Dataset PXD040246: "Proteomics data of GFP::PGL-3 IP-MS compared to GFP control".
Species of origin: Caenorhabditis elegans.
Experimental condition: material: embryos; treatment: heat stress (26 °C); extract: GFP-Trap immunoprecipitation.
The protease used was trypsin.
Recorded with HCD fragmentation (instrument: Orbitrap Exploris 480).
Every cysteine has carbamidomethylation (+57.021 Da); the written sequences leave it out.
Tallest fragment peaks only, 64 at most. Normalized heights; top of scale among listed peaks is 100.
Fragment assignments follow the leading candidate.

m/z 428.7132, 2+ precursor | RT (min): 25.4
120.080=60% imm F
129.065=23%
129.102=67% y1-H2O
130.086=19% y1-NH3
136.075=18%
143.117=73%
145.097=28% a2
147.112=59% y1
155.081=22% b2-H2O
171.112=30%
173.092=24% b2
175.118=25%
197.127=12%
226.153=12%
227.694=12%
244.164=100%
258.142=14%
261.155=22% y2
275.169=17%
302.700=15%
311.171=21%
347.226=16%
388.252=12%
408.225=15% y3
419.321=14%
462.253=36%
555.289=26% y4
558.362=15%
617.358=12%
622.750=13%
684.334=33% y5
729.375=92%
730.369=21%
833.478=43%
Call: ATEFFNK
Assignment confidence: 98%
Other candidates: none found
Modified residues: none
Formula: C40H57N9O12
Precursor mass error: -1.0 ppm
Explained intensity: 37%
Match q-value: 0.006
Order not fixed by the main ion series: A1-T2